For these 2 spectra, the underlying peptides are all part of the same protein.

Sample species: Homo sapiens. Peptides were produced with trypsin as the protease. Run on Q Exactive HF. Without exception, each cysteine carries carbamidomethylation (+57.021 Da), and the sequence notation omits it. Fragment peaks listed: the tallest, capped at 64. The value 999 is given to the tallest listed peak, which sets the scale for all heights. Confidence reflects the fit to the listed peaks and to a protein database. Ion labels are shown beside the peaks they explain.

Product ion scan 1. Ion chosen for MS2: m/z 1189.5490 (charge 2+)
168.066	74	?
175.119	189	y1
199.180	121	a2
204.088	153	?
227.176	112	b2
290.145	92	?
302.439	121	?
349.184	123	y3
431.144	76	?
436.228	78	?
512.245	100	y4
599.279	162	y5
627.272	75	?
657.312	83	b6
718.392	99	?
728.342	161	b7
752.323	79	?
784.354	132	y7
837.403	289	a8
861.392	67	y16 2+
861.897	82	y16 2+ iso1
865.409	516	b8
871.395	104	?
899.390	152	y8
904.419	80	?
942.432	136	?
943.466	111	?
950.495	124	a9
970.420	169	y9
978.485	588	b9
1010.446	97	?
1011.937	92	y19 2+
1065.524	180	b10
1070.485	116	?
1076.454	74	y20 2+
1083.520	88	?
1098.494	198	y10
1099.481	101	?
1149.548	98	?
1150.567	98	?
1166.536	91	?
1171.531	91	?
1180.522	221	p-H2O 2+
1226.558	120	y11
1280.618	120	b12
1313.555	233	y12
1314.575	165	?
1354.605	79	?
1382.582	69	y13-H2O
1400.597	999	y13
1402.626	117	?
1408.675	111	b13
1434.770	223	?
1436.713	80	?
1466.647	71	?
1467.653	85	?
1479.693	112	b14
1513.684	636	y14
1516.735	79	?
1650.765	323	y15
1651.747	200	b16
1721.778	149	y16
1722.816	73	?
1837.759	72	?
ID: LLEGEDAHLSSQQAS(fo)GQSYSSR, high, 85% / anything else, very low, 15%

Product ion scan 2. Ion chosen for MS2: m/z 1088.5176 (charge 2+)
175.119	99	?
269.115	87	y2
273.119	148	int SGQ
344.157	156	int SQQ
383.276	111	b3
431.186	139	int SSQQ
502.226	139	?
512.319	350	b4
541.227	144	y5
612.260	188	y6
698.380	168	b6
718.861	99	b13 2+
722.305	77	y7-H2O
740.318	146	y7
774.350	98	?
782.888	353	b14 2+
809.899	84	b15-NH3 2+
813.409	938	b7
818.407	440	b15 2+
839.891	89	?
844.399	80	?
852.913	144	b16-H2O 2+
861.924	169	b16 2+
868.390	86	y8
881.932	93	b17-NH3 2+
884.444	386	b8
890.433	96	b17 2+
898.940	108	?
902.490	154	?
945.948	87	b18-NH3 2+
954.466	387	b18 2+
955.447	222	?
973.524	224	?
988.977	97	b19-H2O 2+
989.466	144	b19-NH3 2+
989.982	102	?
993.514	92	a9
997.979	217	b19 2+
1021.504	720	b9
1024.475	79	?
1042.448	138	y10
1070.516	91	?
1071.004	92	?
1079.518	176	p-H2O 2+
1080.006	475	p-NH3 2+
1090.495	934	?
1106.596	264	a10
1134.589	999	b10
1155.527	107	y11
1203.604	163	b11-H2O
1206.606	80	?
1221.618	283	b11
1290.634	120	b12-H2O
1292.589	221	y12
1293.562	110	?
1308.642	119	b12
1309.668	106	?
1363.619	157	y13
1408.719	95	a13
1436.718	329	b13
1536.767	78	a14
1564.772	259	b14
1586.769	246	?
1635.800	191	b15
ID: RLLEGEDAHLSSQQASGQSY, very high, 99%

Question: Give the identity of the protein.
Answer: Keratin, type I cytoskeletal 16 (KRT16, P08779).

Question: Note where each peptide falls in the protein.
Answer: RLLEGEDAHLSSQQASGQSY (419-438), LLEGEDAHLSSQQASGQSYSSR (420-441).

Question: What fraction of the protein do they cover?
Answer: Coverage by residue: 23 of 473 (5%).